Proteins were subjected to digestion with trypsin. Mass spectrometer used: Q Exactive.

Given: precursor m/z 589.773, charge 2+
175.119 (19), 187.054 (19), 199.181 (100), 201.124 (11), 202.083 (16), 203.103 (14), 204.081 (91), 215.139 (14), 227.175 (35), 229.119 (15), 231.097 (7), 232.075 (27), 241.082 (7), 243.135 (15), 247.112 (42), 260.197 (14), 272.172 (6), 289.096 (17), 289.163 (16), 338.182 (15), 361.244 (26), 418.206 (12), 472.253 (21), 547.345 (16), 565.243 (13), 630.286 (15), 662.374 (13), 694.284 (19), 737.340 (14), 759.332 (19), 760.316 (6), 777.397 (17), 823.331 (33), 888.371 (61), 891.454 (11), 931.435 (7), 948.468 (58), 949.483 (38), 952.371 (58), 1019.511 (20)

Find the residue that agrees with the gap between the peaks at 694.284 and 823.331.
A residue mass of 129.043, that of glutamate (E), matches the observed gap of 129.047.

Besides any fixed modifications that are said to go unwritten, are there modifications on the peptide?
Yes. To be listed: oxidation on M6.

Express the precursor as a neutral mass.
1177.531 Da, the result of (m/z minus 1.00728) times 2.

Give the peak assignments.
199.181: a_2; 888.371: y_7-CH4SO; 952.371: y_7; 227.175: b_2; 823.331: y_6; 175.119: y_1; 759.332: y_6-CH4SO; 694.284: y_5; 289.163: y_2; 630.286: y_5-CH4SO; 565.243: y_4; 418.206: y_3

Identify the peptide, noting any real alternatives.
LLEEEM[Oxidation]ENR
ID confidence: 0.99

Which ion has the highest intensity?
The m/z 199.181 peak is a_2, meaning the first 2 residues (LL), charge 1+, minus CO.

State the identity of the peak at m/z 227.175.
The ion observed at m/z 227.175 is b_2. It represents the first 2 residues (LL), charge 1+.